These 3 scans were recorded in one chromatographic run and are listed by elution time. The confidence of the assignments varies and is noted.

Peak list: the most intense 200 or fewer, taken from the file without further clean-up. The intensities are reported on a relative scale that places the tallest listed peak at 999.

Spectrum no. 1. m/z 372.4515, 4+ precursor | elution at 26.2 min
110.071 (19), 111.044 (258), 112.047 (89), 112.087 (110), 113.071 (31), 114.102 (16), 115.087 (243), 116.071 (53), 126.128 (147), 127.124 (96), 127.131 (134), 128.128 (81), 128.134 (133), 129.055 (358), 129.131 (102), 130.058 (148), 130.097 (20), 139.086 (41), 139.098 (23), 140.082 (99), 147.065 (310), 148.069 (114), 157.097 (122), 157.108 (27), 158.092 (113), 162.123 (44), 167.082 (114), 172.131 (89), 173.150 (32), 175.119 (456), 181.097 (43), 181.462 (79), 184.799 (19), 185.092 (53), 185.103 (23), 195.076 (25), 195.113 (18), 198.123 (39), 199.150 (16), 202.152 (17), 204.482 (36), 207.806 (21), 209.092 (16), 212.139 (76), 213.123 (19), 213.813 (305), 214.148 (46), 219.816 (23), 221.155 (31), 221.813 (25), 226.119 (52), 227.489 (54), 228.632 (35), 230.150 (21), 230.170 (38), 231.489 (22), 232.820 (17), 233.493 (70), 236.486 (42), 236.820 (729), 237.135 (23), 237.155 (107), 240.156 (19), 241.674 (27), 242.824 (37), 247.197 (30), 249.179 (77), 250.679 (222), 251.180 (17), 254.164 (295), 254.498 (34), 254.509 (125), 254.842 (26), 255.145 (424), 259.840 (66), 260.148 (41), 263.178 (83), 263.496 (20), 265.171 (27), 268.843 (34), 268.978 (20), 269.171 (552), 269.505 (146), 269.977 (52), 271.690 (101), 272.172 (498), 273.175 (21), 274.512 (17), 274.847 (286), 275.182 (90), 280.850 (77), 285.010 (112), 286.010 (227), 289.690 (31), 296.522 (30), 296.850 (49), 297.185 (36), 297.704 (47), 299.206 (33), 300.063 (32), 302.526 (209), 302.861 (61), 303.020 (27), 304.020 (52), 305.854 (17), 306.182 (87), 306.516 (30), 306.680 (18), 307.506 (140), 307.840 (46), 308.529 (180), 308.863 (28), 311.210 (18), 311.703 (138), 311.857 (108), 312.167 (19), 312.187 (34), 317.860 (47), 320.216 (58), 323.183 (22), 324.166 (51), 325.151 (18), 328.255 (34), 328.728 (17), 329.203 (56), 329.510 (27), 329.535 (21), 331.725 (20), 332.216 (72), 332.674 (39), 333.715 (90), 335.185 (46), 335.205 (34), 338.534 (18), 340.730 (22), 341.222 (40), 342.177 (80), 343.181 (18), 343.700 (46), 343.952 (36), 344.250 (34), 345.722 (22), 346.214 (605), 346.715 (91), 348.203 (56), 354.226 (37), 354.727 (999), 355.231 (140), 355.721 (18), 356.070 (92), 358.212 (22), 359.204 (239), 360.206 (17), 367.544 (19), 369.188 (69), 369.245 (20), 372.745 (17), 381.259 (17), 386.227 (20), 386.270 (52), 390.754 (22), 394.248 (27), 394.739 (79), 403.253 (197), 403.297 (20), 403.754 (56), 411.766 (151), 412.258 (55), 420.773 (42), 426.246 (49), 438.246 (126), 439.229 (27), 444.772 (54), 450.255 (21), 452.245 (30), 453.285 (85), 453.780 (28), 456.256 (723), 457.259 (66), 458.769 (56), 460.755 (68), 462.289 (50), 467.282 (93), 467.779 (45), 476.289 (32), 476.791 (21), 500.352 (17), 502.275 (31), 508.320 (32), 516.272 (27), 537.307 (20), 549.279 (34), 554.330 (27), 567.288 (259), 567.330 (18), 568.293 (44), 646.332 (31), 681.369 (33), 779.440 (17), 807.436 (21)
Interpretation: [+229.1629]-RRPS[+79.9663]PQPSPR
Posterior probability: 99%
Explained peaks: 354.727 [b4-98^2], 456.256 [y4], 272.172 [y2], 175.119 [y1], 255.145 [y2-17], 213.813 [b3^3], 254.164 [y2-18], 567.288 [y5-17], 359.204 [y3], 403.253 [b5-98^2], 126.128 [reporter], 355.231 [b4-98^2 M+1], 311.703 [b3-17^2], 127.131 [reporter], 128.134 [reporter], 438.246 [y4-18], 158.092 [y1-17], 112.087 [imm(R-17)], 129.131 [reporter], 271.690 [b2^2], 127.124 [reporter], 467.282 [b6-98^2], 263.178 [b2-17^2], 128.128 [reporter], 342.177 [y3-17], 181.462 [b2^3], 457.259 [y4 M+1], 320.216 [b3^2], 403.754 [b5-98^2 M+1], 386.270 [b1], 214.148 [b3^3 M+1], 568.293 [y5-17 M+1], 332.674 [y6-17^2], 230.170 [whole tag], 228.632 [y4^2], 681.369 [y6], 502.275 [y9-98^2], 452.245 [b5^2], 157.108 [y1-18], 439.229 [y4-17], 516.272 [b6^2], 273.175 [y2 M+1], 311.210 [b3-18^2], 343.181 [y3-17 M+1], 360.206 [y3 M+1]

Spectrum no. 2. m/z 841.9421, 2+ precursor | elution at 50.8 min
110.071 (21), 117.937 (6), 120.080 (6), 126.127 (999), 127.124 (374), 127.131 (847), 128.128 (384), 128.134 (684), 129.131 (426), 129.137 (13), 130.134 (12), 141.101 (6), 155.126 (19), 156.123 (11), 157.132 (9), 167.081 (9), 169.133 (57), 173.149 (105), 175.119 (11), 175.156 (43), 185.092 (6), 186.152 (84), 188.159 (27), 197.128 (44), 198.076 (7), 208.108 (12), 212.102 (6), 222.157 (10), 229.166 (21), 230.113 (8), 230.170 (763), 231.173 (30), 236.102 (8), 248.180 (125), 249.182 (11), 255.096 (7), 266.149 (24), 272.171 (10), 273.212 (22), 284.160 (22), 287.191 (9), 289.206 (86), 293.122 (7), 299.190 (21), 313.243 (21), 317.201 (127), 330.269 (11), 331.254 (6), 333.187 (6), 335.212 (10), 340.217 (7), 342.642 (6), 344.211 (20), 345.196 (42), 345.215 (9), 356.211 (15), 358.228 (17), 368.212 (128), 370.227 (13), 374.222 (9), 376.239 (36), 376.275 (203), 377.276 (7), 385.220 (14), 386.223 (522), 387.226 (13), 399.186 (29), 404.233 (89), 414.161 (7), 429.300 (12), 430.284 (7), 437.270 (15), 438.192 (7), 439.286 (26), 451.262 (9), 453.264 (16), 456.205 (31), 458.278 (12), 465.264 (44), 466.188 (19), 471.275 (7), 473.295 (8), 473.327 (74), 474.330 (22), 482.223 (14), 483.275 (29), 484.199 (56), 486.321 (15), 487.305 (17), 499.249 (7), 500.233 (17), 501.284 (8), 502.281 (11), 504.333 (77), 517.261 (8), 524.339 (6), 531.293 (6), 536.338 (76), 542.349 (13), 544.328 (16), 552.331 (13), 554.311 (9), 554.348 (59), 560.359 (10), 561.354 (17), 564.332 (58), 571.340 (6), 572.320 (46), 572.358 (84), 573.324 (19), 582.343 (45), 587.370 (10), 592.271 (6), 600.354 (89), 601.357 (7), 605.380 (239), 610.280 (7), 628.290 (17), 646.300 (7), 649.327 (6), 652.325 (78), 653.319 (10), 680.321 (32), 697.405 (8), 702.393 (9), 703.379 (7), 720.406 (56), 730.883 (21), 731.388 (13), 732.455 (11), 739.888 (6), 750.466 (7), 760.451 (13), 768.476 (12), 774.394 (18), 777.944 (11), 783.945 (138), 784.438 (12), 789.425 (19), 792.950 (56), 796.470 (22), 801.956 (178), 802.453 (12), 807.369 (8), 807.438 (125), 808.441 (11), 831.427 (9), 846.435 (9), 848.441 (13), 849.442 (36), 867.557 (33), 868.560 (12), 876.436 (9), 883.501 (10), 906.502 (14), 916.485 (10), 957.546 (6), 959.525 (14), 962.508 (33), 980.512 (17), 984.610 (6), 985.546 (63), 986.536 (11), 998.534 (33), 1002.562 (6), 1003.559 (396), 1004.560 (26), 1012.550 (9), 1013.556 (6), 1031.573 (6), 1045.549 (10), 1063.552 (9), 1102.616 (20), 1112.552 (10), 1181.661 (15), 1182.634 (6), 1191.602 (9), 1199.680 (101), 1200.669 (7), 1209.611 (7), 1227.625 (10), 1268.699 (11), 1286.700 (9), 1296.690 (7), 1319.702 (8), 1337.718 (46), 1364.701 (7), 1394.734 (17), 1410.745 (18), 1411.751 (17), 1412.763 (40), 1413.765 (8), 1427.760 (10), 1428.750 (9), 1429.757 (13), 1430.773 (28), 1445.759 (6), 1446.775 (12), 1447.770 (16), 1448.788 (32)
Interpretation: [+229.1629]-SS[+79.9663]PVPVSDTQK[+229.1629]
Posterior probability: 99%
Explained peaks: 126.127 [reporter], 127.131 [reporter], 230.170 [whole tag], 128.134 [reporter], 386.223 [b2-98], 129.131 [reporter], 1003.559 [y7], 128.128 [reporter], 127.124 [reporter], 605.380 [y3], 376.275 [y1], 317.201 [b1], 807.438 [y5], 1199.680 [y9], 289.206 [a1], 652.325 [a4], 504.333 [y2], 985.546 [y7-18], 169.133 [int. PV-28], 484.199 [b2], 792.950 [prec-98^2], 720.406 [y4], 582.343 [b4-98], 197.128 [int. PV], 680.321 [b4], 456.205 [a2], 231.173 [whole tag M+1], 483.275 [b3-98], 399.186 [int. PVSD], 1004.560 [y7 M+1], 266.149 [int. PVS-18], 284.160 [int. PVS], 789.425 [y5-18], 466.188 [b2-18], 487.305 [y2-17], 628.290 [int. PVSDTQ], 500.233 [int. PVSDT], 1181.661 [y9-18], 486.321 [y2-18], 906.502 [y6], 129.137 [reporter], 848.441 [a6], 387.226 [b2-98 M+1], 130.134 [reporter], 502.281 [y7^2], 986.536 [y7-17], 1268.699 [y10-98], 808.441 [y5 M+1], 587.370 [y3-18], 876.436 [b6], 702.393 [y4-18], 230.113 [int. TQ], 703.379 [y4-17], 377.276 [y1 M+1], 212.102 [int. TQ-18]

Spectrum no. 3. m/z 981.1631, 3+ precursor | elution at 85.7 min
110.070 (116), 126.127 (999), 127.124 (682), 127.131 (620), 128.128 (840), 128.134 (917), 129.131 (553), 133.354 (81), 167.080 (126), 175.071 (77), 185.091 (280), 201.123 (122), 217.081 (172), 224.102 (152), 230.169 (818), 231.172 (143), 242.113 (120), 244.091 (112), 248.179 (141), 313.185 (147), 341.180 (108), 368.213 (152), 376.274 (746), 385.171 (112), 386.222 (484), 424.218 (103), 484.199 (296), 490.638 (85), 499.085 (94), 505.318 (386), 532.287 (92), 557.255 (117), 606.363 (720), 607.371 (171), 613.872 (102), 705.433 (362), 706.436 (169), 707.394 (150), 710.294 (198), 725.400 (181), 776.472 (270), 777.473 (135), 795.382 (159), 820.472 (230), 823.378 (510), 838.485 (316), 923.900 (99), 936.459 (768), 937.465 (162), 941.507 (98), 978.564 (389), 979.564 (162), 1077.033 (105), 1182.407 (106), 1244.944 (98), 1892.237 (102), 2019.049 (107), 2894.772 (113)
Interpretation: [+229.1629]-SS[+79.9663]PELLPSGVTDENEVTTAVTEK[+229.1629]
Posterior probability: 75%
Alternatives: [+229.1629]-S[+79.9663]SPELLPSGVTDENEVTTAVTEK[+229.1629] (prob. 15%)
Explained peaks for the first candidate: 126.127 [reporter], 128.134 [reporter], 128.128 [reporter], 230.169 [whole tag], 936.459 [b6], 376.274 [y1], 606.363 [y3], 127.124 [reporter], 127.131 [reporter], 129.131 [reporter], 823.378 [b5], 386.222 [b2-98], 978.564 [y7], 505.318 [y2], 705.433 [y4], 838.485 [b6-98], 484.199 [b2], 185.091 [int. PS], 776.472 [y5], 710.294 [b4], 725.400 [b5-98], 217.081 [int. TD], 607.371 [y3 M+1], 706.436 [y4 M+1], 979.564 [y7 M+1], 937.465 [b6 M+1], 795.382 [a5], 224.102 [int. PSG-18], 231.172 [whole tag M+1], 777.473 [y5 M+1], 167.080 [int. PS-18], 201.123 [int. VT], 242.113 [int. PSG], 557.255 [int. PSGVTD], 244.091 [int. EN], 341.180 [int. PSGV]

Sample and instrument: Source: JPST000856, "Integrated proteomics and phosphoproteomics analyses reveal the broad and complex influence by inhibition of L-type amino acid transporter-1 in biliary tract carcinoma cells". Origin (species): Homo sapiens. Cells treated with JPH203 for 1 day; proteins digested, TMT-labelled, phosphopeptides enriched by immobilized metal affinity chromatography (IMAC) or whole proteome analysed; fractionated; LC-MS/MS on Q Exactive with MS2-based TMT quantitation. Sample conditions: strain: HuCCT1; material: biliary tract cancer cells; extract: IMAC phosphopeptide enrichment. Enzyme used for proteolysis: trypsin. Mass spectrometer used: Q Exactive.